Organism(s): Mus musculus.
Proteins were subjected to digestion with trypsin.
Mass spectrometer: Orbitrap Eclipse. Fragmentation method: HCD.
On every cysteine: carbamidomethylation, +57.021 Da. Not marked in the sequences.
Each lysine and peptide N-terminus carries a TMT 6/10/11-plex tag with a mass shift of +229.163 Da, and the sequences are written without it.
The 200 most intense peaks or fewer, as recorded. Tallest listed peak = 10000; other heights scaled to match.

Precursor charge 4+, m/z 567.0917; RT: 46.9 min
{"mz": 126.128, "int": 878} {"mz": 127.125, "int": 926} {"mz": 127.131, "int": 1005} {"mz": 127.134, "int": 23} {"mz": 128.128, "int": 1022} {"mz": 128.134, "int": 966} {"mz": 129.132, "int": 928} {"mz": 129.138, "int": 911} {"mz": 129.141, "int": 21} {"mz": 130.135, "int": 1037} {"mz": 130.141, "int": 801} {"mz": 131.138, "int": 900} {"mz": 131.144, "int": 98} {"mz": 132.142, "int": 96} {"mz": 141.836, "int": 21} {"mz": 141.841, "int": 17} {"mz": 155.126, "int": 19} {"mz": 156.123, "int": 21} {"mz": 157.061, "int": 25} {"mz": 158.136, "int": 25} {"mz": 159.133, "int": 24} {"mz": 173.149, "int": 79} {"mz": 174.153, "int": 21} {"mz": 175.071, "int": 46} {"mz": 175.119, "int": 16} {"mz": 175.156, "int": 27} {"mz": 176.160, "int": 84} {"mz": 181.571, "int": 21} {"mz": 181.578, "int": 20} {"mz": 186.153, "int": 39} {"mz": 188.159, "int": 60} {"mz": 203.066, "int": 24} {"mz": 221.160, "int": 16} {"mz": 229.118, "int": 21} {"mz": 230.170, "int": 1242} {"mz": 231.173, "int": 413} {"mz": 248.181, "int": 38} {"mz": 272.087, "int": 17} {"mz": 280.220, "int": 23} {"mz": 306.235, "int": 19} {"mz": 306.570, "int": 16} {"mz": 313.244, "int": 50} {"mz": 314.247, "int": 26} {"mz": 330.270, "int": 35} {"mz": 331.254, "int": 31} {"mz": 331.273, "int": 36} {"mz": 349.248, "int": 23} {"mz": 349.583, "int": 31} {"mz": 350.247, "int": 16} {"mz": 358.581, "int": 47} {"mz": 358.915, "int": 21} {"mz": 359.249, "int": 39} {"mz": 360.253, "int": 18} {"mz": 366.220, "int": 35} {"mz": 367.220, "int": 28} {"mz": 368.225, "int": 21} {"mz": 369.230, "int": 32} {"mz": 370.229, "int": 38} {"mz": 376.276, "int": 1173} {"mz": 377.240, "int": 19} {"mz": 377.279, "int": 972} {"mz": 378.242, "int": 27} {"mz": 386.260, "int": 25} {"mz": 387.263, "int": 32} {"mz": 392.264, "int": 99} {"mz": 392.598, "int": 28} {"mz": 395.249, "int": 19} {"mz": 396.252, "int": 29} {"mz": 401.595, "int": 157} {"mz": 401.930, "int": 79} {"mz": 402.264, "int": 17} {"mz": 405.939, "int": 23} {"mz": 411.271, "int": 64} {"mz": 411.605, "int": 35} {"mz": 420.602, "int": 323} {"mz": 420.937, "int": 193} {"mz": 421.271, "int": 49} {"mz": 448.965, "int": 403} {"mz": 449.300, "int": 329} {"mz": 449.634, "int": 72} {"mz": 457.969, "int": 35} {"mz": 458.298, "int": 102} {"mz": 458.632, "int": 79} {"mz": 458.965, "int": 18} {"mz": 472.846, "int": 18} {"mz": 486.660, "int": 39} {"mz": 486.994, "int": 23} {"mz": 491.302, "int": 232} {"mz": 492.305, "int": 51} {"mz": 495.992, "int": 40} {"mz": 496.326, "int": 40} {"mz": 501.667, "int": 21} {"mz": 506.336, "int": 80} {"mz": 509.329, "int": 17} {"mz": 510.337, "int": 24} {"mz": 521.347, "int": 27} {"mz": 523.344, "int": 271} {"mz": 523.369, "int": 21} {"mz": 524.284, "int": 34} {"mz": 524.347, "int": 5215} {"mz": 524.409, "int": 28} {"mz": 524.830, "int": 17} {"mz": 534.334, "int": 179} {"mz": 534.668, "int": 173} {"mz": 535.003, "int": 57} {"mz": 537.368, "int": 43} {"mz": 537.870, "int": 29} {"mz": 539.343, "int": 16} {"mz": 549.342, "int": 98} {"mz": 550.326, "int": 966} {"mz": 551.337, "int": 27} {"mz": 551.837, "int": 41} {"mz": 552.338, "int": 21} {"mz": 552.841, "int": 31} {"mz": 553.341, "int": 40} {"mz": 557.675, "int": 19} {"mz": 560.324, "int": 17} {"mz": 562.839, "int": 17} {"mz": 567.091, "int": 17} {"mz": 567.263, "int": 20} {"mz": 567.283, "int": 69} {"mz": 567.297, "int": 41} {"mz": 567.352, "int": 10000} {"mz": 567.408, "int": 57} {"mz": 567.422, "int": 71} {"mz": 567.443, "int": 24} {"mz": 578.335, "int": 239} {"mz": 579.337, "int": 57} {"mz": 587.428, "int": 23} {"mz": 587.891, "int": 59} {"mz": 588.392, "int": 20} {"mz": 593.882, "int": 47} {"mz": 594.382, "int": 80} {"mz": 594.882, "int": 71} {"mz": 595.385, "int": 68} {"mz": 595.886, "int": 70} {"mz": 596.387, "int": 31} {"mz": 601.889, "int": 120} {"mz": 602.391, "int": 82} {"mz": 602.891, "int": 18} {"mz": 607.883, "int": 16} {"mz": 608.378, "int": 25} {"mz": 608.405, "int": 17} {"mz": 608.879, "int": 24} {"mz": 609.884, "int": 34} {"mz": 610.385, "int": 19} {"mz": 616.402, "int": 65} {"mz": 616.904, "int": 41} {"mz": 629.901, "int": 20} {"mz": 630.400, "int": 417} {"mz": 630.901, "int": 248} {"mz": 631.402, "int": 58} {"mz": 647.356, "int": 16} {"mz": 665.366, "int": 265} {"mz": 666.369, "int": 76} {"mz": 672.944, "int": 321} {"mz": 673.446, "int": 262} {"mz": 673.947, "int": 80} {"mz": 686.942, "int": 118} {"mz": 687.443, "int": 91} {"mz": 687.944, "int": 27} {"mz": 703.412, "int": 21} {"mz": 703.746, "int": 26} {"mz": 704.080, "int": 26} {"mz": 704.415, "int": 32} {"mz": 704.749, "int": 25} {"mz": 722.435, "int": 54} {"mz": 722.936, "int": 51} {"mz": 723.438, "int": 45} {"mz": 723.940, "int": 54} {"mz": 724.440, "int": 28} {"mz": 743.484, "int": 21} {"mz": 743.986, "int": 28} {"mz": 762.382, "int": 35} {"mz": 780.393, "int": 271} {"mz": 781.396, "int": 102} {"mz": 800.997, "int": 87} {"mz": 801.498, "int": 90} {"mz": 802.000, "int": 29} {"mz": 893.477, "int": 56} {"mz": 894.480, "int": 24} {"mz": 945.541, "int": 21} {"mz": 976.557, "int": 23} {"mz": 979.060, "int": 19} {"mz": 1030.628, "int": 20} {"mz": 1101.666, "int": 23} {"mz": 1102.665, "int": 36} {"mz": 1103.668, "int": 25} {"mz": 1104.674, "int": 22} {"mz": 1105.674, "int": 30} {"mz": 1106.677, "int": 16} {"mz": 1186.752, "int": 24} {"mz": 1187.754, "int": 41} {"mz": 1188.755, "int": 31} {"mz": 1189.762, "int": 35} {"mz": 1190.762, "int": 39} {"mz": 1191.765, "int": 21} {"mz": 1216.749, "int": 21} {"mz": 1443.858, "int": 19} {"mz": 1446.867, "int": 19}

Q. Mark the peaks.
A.
- 126.13: reporter ion
- 127.13: reporter ion
- 127.13: reporter ion
- 127.13: reporter ion
- 128.13: reporter ion
- 128.13: reporter ion
- 129.13: reporter ion
- 129.14: reporter ion
- 129.14: reporter ion
- 130.14: reporter ion
- 130.14: reporter ion
- 131.14: reporter ion
- 131.14: reporter ion
- 132.14: reporter ion M+1
- 230.17: intact tag
- 231.17: intact tag M+1
- 358.58: b3+++
- 358.92: b3+++ M+1
- 359.25: y1-NH3
- 360.25: y1-NH3 M+1
- 376.28: y1
- 401.60: b4+++
- 401.93: b4+++ M+1
- 402.26: b4+++ M+2
- 420.60: b5+++
- 420.94: b5+++ M+1
- 421.27: b5+++ M+2
- 458.30: b6+++
- 458.63: b6+++ M+1
- 458.97: b6+++ M+2
- 472.85: b2++
- 491.30: y2
- 492.31: y2 M+1
- 495.99: b7+++
- 496.33: b7+++ M+1
- 534.33: b8+++
- 534.67: b8+++ M+1
- 535.00: b8+++ M+2
- 537.37: b3++
- 537.87: b3++ M+1
- 560.32: y3-H2O
- 562.84: precursor-NH3++++
- 567.09: precursor++++
- 578.34: y3
- 579.34: y3 M+1
- 587.43: b1
- 601.89: b4++
- 602.39: b4++ M+1
- 602.89: b4++ M+2
- 630.40: b5++
- 630.90: b5++ M+1
- 631.40: b5++ M+2
- 647.36: y4-H2O
- 665.37: y4
- 666.37: y4 M+1
- 686.94: b6++
- 687.44: b6++ M+1
- 687.94: b6++ M+2
- 743.48: b7++
- 743.99: b7++ M+1
- 762.38: y5-H2O
- 780.39: y5
- 781.40: y5 M+1
- 801.00: b8++
- 801.50: b8++ M+1
- 802.00: b8++ M+2
- 893.48: y6
- 894.48: y6 M+1
- 945.54: b11++

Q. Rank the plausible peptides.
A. KKEEGIIDSSDK
Match confidence: almost certain, 99%